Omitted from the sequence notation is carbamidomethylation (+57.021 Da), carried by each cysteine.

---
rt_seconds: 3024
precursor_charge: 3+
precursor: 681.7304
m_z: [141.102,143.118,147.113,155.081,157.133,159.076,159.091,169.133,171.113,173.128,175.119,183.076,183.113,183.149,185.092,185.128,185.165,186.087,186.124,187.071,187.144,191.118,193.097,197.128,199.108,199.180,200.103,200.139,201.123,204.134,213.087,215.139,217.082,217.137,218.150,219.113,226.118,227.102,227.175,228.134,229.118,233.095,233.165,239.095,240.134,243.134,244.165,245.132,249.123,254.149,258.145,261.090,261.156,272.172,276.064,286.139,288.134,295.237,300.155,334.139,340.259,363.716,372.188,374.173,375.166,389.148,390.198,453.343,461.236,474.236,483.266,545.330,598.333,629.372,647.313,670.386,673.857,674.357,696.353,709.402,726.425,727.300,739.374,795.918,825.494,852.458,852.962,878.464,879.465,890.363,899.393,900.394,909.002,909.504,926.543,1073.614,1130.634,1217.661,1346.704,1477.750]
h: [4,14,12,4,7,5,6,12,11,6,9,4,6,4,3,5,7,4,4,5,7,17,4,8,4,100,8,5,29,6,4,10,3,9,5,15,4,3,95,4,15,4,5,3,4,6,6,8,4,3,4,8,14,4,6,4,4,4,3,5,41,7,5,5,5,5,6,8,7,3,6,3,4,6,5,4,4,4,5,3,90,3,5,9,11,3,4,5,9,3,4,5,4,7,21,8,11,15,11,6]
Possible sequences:
1. IILLLMESGFTVPTQRPK, probability 99%
PTMs: none
Elemental formula: C94H159N23O25S
Monoisotopic mass: 2042.1598 Da
Matched intensity: 64%
Bonds covered: 14 of 17
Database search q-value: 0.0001
Taxon: Roseburia intestinalis
Order not fixed by the main ion series: T14-R16
Interpreted peaks: 147.113 y(1) | 169.133 internal VP-CO | 171.113 internal PT-CO | 173.128 internal TV-CO | 183.113 internal TV-H2O | 197.128 internal VP | 199.108 internal PT | 199.180 a(2) | 201.123 internal TV | 217.082 internal ES | 217.137 internal LM-CO | 227.175 b(2) | 233.095 internal ME-CO | 244.165 y(2) | 245.132 internal LM | 249.123 internal FT | 261.090 internal ME | 340.259 b(3) | 363.716 y(6) 2+ | 374.173 internal LME | 453.343 b(4) | 483.266 internal PTQR | 629.372 y(5) | 673.857 y(12) 2+ | 674.357 y(12) 2+ iso1 | 709.402 y(6)-NH3 | 726.425 y(6) | 739.374 y(13) 2+ | 795.918 y(14) 2+ | 825.494 y(7) | 852.458 y(15) 2+ | 852.962 y(15) 2+ iso1 | 909.002 y(16) 2+ | 909.504 y(16) 2+ iso1 | 926.543 y(8) | 1073.614 y(9) | 1130.634 y(10) | 1217.661 y(11) | 1346.704 y(12) | 1477.750 y(13)

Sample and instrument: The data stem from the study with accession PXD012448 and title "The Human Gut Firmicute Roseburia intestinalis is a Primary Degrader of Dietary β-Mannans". The sample derives from Roseburia intestinalis L1-82. The peptides result from digestion with trypsin. Acquisition details: instrument Q Exactive, fragmentation HCD.